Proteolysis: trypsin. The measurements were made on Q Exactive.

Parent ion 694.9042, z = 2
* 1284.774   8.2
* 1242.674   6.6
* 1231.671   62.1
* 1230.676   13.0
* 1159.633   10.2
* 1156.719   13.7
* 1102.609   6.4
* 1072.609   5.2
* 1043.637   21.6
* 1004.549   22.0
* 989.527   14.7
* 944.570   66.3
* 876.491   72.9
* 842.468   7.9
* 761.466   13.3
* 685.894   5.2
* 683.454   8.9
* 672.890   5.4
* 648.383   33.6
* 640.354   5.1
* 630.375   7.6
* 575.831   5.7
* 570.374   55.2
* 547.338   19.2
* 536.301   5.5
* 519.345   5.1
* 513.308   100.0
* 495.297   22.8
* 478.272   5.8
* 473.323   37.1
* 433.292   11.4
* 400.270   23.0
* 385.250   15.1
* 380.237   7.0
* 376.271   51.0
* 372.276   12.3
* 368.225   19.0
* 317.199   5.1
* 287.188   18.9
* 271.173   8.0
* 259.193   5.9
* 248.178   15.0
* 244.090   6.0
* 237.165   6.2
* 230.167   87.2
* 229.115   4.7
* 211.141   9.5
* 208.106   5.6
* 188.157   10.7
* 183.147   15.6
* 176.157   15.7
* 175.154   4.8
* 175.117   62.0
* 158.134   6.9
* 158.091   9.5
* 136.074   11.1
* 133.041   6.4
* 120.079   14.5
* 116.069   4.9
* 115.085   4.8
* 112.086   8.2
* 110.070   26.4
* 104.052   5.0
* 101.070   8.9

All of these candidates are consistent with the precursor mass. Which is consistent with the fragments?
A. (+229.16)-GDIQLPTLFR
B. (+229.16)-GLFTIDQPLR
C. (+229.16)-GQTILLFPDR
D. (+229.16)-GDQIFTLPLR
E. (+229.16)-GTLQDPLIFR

Result: B, (+229.16)-GLFTIDQPLR. b and y ions that find a matching peak: 3 for A, 13 for B, 3 for C, 5 for D and 3 for E.

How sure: 99%
Ions assigned: y(1) = 175.117, y(3) = 385.250, y(4) = 513.308, y(7) = 842.468, y(8) = 989.527, y(9) = 1102.609, b(1) = 287.188, b(2) = 400.270, b(3) = 547.338, b(4) = 648.383, b(5) = 761.466, b(6) = 876.491, b(7) = 1004.549, y(1)-NH3 = 158.091, y(2)-NH3 = 271.173, y(3)-NH3 = 368.225, y(4)-H2O = 495.297, b(4)-H2O = 630.375, a(1) = 259.193, a(2) = 372.276, a(3) = 519.345, parent-H2O++ = 685.894, internal PL-CO = 183.147, internal PL = 211.141, internal ID = 229.115, internal DQ = 244.090, immonium Q = 101.070, immonium R-NH3 = 112.086, immonium F = 120.079, whole tag = 230.167